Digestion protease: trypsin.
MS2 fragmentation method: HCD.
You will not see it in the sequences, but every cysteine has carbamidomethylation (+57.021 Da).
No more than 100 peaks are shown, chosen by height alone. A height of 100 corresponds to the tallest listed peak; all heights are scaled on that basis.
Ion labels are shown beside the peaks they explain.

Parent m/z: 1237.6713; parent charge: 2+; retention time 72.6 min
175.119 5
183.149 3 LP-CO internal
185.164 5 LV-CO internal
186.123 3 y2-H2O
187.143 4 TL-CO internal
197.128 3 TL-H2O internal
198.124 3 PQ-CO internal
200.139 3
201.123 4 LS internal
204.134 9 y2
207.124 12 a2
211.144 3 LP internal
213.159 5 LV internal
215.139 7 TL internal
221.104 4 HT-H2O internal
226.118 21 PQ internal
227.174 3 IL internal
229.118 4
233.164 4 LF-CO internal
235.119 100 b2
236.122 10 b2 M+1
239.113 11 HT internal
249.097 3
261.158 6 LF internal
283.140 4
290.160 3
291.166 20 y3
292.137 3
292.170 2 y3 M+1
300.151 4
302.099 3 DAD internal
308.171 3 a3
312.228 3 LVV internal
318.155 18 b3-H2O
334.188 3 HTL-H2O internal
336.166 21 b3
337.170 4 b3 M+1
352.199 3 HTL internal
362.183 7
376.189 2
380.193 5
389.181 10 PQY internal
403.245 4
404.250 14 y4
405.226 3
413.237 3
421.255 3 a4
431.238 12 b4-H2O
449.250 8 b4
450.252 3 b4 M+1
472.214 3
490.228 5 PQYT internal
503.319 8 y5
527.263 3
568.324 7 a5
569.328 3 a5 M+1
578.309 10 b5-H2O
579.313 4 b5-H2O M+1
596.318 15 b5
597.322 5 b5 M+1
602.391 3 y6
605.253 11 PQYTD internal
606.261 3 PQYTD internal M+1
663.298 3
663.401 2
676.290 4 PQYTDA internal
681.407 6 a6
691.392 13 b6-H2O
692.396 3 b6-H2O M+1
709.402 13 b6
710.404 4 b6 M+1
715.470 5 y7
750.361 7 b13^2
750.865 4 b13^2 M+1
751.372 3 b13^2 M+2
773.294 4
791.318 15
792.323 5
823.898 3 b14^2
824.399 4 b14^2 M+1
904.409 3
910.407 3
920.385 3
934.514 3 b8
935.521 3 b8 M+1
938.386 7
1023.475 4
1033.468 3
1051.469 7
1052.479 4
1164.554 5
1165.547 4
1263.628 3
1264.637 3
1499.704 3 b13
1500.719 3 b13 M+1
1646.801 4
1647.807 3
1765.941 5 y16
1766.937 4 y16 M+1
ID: PHTLFLPQYTDADFILVVLSGK (0.50); or PHTIFLPQYTDADFILVVLSGK (0.50)
The sequence fits with Ile and with Leu.
Neutral mass: 2473.328 Da